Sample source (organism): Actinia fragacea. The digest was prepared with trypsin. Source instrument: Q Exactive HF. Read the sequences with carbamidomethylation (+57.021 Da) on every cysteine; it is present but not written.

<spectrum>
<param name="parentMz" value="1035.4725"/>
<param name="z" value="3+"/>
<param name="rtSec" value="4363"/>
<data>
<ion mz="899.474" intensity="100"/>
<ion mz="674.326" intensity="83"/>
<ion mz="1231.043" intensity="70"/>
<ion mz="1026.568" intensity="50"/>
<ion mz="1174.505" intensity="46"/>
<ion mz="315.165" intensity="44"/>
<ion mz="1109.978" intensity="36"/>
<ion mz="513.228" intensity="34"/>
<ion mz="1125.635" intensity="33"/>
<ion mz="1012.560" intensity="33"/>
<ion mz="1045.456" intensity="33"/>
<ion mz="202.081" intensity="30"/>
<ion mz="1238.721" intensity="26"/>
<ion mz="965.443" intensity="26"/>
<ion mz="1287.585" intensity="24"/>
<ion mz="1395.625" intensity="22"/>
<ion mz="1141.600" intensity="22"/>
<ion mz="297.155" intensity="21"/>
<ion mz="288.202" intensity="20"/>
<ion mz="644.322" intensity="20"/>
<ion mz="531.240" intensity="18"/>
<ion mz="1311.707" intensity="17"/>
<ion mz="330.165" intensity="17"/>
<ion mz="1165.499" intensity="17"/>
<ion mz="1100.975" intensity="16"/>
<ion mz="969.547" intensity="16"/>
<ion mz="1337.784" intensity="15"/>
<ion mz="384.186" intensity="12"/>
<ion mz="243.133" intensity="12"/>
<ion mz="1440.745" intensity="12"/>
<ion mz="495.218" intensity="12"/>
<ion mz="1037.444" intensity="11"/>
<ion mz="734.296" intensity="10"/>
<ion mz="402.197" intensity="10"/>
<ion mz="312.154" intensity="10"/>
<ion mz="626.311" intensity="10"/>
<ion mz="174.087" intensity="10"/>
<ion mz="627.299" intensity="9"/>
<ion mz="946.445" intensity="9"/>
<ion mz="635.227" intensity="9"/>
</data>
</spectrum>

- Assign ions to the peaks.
  y(2) at 288.202; y(5) at 674.326; y(7) at 899.474; y(8) at 1012.560; y(9) at 1141.600; y(11) at 1311.707; y(12) at 1440.745; y(17)^2 at 965.443; y(18)^2 at 1045.456; y(19)^2 at 1109.978; y(20)^2 at 1174.505; y(21)^2 at 1231.043; y(22)^2 at 1287.585; y(24)^2 at 1395.625; b(2) at 202.081; b(3) at 315.165; b(4) at 402.197; b(5) at 531.240; b(6) at 644.322; y(19)-H2O^2 at 1100.975; y(20)-H2O^2 at 1165.499; b(3)-H2O at 297.155; b(4)-H2O at 384.186; b(5)-H2O at 513.228; b(6)-H2O at 626.311; b(6)-NH3 at 627.299; a(2) at 174.087; int EI at 243.133; int LSE-H2O at 312.154; int LSE at 330.165

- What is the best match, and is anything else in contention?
  NSLSEILEECGSDDDEGLELPKPCELR - 99%

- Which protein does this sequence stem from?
  Transcriptional activator protein Pur-beta-B-like isoform X2 (LOC116306205, A0A6P8J1Y6, Actinia tenebrosa), residues 169 to 195.